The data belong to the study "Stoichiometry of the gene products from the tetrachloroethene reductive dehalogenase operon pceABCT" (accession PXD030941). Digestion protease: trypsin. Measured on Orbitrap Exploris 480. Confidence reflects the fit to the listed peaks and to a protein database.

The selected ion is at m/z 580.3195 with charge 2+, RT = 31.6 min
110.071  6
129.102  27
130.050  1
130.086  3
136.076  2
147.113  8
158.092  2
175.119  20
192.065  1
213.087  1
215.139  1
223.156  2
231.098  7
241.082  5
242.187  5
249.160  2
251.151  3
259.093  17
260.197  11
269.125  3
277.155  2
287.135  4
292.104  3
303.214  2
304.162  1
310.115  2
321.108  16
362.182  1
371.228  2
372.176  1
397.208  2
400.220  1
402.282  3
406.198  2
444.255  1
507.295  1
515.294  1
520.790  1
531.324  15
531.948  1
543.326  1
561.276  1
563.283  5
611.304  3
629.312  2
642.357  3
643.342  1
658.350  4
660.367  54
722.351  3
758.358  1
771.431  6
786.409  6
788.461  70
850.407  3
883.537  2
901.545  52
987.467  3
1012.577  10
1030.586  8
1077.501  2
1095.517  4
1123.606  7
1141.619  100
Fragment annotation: 175.119 (y1), 303.214 (y2), 402.282 (y3), 531.324 (y4), 660.367 (y5), 788.461 (y6), 901.545 (y7), 1030.586 (y8), 259.093 (b2), 372.176 (b3), 629.312 (b5), 758.358 (b6), 158.092 (y1-NH3), 642.357 (y5-H2O), 643.342 (y5-NH3), 771.431 (y6-NH3), 883.537 (y7-H2O), 1012.577 (y8-H2O), 241.082 (b2-H2O), 611.304 (b5-H2O), 231.098 (a2), 242.187 (internal IK), 371.228 (internal EIK)
Putative peptide: EEIKEEVKR [near certain, 99%]
PTMs: none | Molecular formula: C49H86N14O18 | Calculated monoisotopic mass: 1158.6245 Da | Error: -0.0 ppm | Bonds covered: 8 of 8 | Observed mass: 1158.624 Da